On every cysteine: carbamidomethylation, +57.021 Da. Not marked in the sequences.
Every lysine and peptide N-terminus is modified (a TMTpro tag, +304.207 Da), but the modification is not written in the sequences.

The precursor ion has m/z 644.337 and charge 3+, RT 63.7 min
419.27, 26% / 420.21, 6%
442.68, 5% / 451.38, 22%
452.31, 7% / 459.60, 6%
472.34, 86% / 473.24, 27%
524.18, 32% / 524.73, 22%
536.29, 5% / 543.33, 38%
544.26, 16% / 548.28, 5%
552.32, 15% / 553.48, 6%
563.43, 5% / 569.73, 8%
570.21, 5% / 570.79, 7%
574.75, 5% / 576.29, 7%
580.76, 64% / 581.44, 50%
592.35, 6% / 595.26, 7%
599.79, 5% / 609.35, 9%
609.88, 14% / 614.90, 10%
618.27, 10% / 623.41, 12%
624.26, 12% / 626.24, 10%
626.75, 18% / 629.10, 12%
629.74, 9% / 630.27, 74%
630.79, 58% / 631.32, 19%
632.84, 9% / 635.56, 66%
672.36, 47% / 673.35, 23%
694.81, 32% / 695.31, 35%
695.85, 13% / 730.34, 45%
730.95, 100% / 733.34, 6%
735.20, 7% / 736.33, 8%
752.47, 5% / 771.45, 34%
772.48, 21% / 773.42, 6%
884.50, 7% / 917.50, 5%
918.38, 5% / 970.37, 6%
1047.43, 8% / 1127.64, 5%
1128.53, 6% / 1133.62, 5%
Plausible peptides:
1. NPGCAGGELVEAPLSR (prob. 99%)
Modifications: only the fixed ones; Chemical formula: C75[13C]7H136N22[15N]2O27S; Matched intensity: 48%; Taxon: Streptomyces formicae; Precursor neutral mass: 1929.989 Da
Ion assignments:
472.34,y4
630.27,b10^2
580.76,b9^2
672.36,y6
730.34,b12^2
543.33,y5
695.31,b11^2
771.45,y7
524.18,b8^2
473.24,y4 iso1
419.27,b1
673.35,y6 iso1
772.48,y7 iso1
544.26,y5 iso1
1047.43,b8
884.50,y8
420.21,b1 iso1
733.34,b4
1127.64,y11
599.79,y12^2
442.68,y8^2

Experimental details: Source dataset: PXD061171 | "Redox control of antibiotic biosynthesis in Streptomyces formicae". The sample was sourced from Streptomyces formicae. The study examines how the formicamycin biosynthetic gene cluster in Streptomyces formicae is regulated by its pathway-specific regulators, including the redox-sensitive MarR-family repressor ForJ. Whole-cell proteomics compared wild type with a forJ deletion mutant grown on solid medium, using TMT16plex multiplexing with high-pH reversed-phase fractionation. Experimental condition: material: whole-cell biomass; medium: SFM agar; time: 5 days growth. The proteins were cleaved with trypsin. Instrument used: Orbitrap Eclipse. Fragmentation used: CID. Fragment masses are of low resolution, good to about 0.5 m/z.